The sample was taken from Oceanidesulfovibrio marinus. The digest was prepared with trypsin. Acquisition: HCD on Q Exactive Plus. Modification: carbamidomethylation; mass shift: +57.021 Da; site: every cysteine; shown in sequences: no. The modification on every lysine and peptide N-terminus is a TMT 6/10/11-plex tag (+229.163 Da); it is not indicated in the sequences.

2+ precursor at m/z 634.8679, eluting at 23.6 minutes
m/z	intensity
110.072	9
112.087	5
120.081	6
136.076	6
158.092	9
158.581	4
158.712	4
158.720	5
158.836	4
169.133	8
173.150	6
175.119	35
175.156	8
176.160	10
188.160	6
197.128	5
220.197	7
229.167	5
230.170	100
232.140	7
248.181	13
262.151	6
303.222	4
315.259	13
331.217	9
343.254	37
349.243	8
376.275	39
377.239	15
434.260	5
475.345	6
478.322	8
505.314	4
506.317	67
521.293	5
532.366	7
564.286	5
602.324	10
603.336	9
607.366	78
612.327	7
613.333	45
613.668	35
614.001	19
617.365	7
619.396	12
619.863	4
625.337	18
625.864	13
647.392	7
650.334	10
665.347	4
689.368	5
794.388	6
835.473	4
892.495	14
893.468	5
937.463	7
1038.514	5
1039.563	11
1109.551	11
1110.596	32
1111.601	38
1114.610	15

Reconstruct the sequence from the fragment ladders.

The 2+ precursor at m/z 634.8679 corresponds to a neutral mass of 1267.721 Da.

From a start of water plus a proton (19.018), the y ions read from the C-terminal end:
y1 376.275: +357.257 = K(+229.16)
y2 475.345: +99.070 = V
y4 619.396: +144.051 = tentatively G + S, order unknown
y6 835.473: +216.077 = tentatively D + T, or E + S, order unknown
y7 892.495: +57.022 = G
Interval from the last y ion to the full peptide (MH+): 376.23 = F with the terminal +229.16

b-ion series, N-terminus onward, starting at 1.007 (a proton):
b1 377.239: +376.232 = F with the terminal +229.16
b2 434.260: +57.021 = G
b3 521.293: +87.033 = S
b4 650.334: +129.041 = E
b6 794.388: +144.054 = tentatively G + S, order unknown
What is left from the last b ion to MH+ less water: 456.33 = tentatively K(+229.16) + V, order unknown

These singly charged ions give only part of the sequence: FGSE[gap 144.054]VK.

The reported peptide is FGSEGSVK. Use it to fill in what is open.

144.054 Da is GS, whose residues add up to 144.053.
Whole peptide: calculated 1267.718 Da, measured 1267.721.

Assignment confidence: 0.99
Marked peaks: cleaved tag 230.170, y1+ 376.275, b1+ 377.239, y7+ 892.495, parent-H2O++ 625.864, y4+ 619.396, b4+ 650.334, a1+ 349.243, y2+ 475.345, b6+ 794.388, immonium F 120.081, b3+ 521.293, b2+ 434.260, y6+ 835.473